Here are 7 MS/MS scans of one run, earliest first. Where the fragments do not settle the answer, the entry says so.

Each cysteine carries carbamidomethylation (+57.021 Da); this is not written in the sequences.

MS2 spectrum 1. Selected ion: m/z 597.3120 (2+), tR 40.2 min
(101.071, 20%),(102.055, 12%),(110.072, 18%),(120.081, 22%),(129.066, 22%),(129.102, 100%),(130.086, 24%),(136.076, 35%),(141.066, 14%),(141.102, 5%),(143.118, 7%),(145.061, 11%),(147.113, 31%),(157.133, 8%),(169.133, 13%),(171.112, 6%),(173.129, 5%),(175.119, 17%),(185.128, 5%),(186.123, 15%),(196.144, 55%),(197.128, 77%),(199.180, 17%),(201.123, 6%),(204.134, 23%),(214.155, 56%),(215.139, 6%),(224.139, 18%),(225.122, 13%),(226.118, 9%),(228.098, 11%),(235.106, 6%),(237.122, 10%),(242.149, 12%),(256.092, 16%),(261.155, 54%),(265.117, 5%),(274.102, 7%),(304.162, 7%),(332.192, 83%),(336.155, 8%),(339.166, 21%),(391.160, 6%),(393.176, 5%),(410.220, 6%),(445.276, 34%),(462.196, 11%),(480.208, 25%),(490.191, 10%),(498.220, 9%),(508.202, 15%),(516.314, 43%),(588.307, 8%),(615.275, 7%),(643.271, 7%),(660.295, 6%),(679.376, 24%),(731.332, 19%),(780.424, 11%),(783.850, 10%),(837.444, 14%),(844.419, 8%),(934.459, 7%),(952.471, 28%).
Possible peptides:
* QLN(deam)GTYAIAGGK	99%
Identified fragments:
y1 +K	147.113
y2 +G	204.134
y3 +G	261.155
y4 +A	332.192
y5 +I	445.276
y6 +A	516.314
y7 +Y	679.376
y8 +T	780.424
y9 +G	837.444
y10 +N(deam)	952.471
b2 +QL	242.149
y1-H2O	129.102
y1-NH3	130.086
y2-H2O	186.123
y9-H2O++	410.220
y10-H2O	934.459
b2-H2O	224.139
b2-NH3	225.122
b3-H2O	339.166
b5-NH3	498.220
b6-H2O	660.295
b7-H2O	731.332
b8-H2O	844.419
a1	101.071
a2	214.155
p-H2O++	588.307
int. AG	129.066
int. AI-CO	157.133
int. AI	185.128
int. YA	235.106
int. TY-CO	237.122
int. N(deam)GT-H2O	256.092
int. TY	265.117
int. N(deam)GT	274.102
int. TYA	336.155
int. GTYA	393.176
immonium Y	136.076

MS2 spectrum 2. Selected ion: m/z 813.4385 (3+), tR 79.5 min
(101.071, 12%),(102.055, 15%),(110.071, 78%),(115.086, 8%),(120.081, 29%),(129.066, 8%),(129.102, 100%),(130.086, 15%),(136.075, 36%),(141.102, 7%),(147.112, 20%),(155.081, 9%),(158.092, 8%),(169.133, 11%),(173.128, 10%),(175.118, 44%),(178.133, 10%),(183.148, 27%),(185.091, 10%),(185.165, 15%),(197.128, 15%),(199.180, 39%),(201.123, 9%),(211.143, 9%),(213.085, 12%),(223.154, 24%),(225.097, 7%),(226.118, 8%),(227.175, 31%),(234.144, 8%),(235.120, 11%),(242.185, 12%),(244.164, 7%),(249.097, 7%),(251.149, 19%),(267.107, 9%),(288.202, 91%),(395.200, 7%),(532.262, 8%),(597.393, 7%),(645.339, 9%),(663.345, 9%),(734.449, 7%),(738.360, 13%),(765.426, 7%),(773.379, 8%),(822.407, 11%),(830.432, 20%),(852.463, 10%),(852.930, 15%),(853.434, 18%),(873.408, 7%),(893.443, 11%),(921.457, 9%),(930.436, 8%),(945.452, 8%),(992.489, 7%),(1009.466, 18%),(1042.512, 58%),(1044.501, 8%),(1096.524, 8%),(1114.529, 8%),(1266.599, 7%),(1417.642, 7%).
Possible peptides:
* IIIKEHPVIESHPDNALEDLR	99%
Identified fragments:
y1 +R	175.118
y2 +L	288.202
y4 +ED	532.262
y7 +NAL	830.432
y8 +D	945.452
y9 +P	1042.512
y11 +SH	1266.599
y15++	852.930
y16++ +H	921.457
b2 +II	227.175
b5 +IKE	597.393
b6 +H	734.449
y1-NH3	158.092
b15-NH3++	853.434
a2	199.180
int. PV-CO	169.133
int. PD-CO	185.091
int. PV	197.128
int. PD	213.085
int. SH	225.097
int. IK	242.185
int. EH-H2O	249.097
int. EH	267.107
int. KEH	395.200
int. PVIESH	663.345
immonium E	102.055
immonium H	110.071

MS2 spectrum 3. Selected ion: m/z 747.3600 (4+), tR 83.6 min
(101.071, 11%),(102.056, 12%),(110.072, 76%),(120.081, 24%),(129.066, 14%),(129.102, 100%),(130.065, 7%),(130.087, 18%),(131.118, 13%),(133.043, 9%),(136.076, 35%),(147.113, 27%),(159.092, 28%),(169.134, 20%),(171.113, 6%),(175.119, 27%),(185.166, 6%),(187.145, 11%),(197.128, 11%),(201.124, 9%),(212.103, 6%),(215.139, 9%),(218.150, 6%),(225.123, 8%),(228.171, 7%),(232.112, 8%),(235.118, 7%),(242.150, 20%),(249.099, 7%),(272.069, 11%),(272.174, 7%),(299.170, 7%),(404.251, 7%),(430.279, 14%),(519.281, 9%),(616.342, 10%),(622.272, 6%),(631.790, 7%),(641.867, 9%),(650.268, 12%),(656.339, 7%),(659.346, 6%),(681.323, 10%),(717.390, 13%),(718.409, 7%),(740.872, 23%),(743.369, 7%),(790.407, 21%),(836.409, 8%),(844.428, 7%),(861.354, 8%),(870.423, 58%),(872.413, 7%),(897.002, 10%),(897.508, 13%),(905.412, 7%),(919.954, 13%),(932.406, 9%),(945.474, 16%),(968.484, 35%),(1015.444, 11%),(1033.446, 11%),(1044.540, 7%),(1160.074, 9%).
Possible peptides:
* ECLQHPGGATPVCVYTRDEVTGEAALR	90%
Identified fragments:
y1 +R	175.119
y4 +AAL	430.279
y6 +GE	616.342
y7 +T	717.390
y12++	659.346
y13++ +Y	740.872
y14++ +V	790.407
y15++ +C	870.423
y16++ +V	919.954
y17++ +P	968.484
y22++	1160.074
b2-H2O	272.069
b5-H2O	650.268
b9-H2O	932.406
b10-H2O	1033.446
a1	102.056
int. GA	129.066
int. PV-CO	169.134
int. PV	197.128
int. VT	201.124
int. PGG	212.103
int. HP	235.118
int. LQ	242.150
immonium Q	101.071
immonium H	110.072
immonium C(cam)	133.043
immonium Y	136.076

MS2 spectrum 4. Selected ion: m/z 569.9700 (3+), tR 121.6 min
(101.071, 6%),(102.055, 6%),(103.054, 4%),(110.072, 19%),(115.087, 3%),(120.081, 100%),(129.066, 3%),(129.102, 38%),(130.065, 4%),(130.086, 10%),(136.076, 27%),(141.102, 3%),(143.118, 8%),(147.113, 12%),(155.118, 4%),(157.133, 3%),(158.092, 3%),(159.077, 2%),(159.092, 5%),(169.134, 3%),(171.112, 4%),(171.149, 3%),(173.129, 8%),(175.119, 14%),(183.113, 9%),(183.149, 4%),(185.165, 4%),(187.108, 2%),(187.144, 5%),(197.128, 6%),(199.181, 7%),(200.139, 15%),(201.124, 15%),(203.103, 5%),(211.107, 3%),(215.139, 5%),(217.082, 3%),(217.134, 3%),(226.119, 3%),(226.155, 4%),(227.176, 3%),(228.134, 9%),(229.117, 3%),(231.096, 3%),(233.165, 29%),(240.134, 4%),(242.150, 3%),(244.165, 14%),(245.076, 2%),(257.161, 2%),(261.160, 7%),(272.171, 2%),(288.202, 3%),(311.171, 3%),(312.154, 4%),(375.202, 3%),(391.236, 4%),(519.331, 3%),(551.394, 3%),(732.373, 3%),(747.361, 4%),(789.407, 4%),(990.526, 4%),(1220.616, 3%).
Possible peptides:
* FLNLTEN(deam)DIQKFPK	70%
* FLNLTENDIQ(deam)KFPK	30%
Identified fragments (best match):
y1 +K	147.113
y2 +P	244.165
y3 +F	391.236
y4 +K	519.331
y8	990.526
y10 +TE	1220.616
b2 +FL	261.160
b3 +N	375.202
y1-H2O	129.102
y1-NH3	130.086
y2-H2O	226.155
a2	233.165
immonium Q	101.071
immonium E	102.055
immonium F	120.081

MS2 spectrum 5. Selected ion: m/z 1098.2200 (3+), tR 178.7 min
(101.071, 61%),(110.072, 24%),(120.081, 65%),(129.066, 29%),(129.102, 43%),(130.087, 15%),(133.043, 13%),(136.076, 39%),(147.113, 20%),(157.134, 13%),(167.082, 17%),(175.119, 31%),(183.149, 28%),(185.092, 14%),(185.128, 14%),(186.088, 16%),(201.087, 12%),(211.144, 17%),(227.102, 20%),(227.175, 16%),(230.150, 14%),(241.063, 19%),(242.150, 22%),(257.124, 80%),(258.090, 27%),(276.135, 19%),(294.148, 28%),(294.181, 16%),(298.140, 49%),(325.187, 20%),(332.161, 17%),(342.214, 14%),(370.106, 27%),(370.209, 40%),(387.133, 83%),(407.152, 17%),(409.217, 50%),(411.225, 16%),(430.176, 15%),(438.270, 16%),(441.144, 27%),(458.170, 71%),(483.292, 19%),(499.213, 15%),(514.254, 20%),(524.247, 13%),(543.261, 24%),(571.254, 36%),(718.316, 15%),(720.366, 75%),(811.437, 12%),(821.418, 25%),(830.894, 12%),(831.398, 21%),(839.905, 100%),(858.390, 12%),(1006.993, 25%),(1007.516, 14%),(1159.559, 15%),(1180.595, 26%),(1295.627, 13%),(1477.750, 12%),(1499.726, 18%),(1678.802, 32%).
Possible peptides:
* AGQILQAELLAVYGADPGTQDSSGKTPVDYAR picked at isotope +1	90%
Identified fragments:
y1 +R	175.119
y3 +YA	409.217
y4 +D	524.247
y6 +PV	720.366
y7 +T	821.418
y11	1180.595
y12 +D	1295.627
y16	1678.802
y16++	839.905
b2 +AG	129.066
b3 +Q	257.124
b4 +I	370.209
b5 +L	483.292
b8 +QAE	811.437
y16-H2O++	830.894
y16-NH3++	831.398
a2	101.071
a4	342.214
int. PGTQD	499.213
immonium Y	136.076

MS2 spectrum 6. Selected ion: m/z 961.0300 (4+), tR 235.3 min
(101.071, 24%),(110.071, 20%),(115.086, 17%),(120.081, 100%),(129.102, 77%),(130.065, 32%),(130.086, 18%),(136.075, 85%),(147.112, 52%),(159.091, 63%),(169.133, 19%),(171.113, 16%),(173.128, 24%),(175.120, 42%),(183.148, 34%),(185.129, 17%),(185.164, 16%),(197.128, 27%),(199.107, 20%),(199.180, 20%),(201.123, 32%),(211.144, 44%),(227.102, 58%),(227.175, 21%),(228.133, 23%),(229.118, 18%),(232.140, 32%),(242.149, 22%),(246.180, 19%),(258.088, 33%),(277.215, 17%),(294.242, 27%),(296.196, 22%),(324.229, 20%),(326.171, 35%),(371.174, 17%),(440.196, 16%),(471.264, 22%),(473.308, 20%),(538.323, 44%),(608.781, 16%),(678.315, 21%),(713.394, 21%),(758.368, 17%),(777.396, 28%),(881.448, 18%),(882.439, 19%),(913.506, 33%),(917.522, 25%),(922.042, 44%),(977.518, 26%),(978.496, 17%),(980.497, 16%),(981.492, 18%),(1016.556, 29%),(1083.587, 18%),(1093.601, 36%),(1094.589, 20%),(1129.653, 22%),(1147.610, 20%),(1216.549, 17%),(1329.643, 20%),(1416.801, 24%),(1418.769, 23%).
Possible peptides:
* KASHIQLDSLPEVPLLVDVPCLSAQLDDSILNIVK picked at isotope +1	60%
Identified fragments:
y1 +K	147.112
y2 +V	246.180
y4 +NI	473.308
y9	1016.556
y10 +L	1129.653
b9	980.497
b10 +L	1093.601
b13 +PEV	1418.769
y1-H2O	129.102
y1-NH3	130.086
b21-H2O++	1147.610
immonium Q	101.071
immonium H	110.071
b9 M+1	981.492

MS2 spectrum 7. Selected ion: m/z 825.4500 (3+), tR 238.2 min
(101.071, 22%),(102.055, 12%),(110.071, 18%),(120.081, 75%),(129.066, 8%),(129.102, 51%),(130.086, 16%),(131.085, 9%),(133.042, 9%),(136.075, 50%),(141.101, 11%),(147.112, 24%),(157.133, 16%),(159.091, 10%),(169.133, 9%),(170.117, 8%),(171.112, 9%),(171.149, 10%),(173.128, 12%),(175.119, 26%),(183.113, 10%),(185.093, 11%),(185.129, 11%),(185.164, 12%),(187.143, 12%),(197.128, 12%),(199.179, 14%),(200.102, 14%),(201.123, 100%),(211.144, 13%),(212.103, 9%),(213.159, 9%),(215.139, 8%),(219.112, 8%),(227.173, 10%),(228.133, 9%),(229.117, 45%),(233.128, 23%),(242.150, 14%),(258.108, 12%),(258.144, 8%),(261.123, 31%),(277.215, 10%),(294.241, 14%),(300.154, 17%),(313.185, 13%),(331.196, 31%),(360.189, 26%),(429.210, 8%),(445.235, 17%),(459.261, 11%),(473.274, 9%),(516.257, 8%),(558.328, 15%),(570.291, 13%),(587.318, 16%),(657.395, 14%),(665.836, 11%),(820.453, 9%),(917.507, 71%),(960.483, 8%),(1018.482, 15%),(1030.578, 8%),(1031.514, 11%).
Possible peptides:
* DIAGEFKEQLQALIPYVLNPSK picked at isotope +1	90%
Identified fragments:
y1 +K	147.112
y3 +PS	331.196
y4 +N	445.235
y5 +L	558.328
y6 +V	657.395
y7 +Y	820.453
y8 +P	917.507
y8++	459.261
y9 +I	1030.578
b2 +DI	229.117
b3 +A	300.154
b9	1018.482
b12++ +LQA	665.836
y1-H2O	129.102
y1-NH3	130.086
y3-H2O	313.185
a2	201.123
int. AG	129.066
int. IA-CO	157.133
int. PS	185.093
int. IA	185.129
int. VL-CO	185.164
int. LI-CO	199.179
int. QA	200.102
int. IP	211.144
int. NP	212.103
int. VL	213.159
int. LI	227.173
int. LN	228.133
int. PY-CO	233.128
int. QL	242.150
int. EQ	258.108
int. KE	258.144
int. PY	261.123
int. PYV	360.189
int. IPYV	473.274
int. PYVLN	587.318
immonium Q	101.071
immonium E	102.055
immonium F	120.081
immonium Y	136.075

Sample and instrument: The sample is from Homo sapiens. The sample: material: peripheral blood mononuclear cells; treatment: inflammatory stimulation plus dexamethasone; extract: cytoplasmic proteins. Enzymatic digestion was performed using trypsin. The spectra were recorded with HCD fragmentation.